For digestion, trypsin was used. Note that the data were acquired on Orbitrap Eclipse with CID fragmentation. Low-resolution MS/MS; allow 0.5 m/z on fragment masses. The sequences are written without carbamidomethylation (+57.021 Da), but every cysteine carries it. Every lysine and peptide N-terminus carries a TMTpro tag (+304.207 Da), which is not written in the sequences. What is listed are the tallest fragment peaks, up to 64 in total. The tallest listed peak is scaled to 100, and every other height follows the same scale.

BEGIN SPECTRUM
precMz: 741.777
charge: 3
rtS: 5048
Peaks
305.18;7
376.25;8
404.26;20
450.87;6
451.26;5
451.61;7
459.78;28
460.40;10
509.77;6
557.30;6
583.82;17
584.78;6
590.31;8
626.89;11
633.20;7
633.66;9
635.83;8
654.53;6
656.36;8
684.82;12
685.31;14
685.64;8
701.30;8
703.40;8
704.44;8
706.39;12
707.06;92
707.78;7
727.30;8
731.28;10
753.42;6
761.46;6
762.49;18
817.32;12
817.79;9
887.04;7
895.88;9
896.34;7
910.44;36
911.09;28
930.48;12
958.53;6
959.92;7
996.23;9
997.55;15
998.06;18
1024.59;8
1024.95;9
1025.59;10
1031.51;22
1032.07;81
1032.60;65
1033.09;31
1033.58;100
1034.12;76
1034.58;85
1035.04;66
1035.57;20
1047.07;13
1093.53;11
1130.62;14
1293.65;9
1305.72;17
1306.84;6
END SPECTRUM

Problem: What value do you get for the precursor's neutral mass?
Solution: The value is 2222.309 Da, the product of (m/z − 1.00728) and 3.

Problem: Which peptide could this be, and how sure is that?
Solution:
#1 VWINIYPDRPLTK | confident, 99%

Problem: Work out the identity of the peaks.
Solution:
376.25  a1
404.26  b1
451.26  y1
459.78  y5++
590.31  b2
703.40  b3
731.28  b9++
762.49  y4
817.79  y11++
887.04  b12++
910.44  y12++
930.48  b5
1033.58  y6
1093.53  b6
1130.62  y7
1293.65  y8
1305.72  b8
1306.84  b8 isotope